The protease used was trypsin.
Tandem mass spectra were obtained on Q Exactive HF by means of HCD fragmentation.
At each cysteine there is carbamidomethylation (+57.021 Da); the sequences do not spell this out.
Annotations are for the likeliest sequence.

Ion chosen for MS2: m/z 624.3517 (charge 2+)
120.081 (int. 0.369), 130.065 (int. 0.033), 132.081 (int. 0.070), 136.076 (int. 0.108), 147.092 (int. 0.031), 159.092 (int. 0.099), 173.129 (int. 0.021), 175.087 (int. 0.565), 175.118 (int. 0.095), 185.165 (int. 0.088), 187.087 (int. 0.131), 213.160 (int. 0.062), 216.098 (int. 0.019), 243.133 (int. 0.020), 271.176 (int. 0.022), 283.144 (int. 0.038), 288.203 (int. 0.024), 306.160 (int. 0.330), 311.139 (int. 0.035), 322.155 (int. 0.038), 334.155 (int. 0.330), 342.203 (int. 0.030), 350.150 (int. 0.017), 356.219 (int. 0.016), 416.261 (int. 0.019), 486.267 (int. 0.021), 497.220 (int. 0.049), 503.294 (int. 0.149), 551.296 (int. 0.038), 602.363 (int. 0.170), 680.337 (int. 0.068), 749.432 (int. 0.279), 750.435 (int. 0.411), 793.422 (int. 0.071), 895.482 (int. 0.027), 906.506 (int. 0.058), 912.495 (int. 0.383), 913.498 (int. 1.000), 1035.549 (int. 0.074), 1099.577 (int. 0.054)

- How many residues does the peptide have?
  It has 11 residues.

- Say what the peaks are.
  y1 (175.118), y5 (551.296), y6 (680.337), y7 (793.422), y8 (906.506), y9 (1035.549), b2 (213.160), b3 (342.203), b8-H2O (913.498), a2 (185.165), int. LEL (356.219), imm F (120.081)

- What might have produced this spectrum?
  1. VLELLESFAAR | secure, 99%

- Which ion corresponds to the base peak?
  It is b8-H2O at m/z 913.498: the first 8 residues (VLELLESF), charge 1+ after loss of water.

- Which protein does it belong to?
  RILP-like protein 2 (rilp, E7F6M9), residues 68 to 78.

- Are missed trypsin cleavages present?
  No site was missed.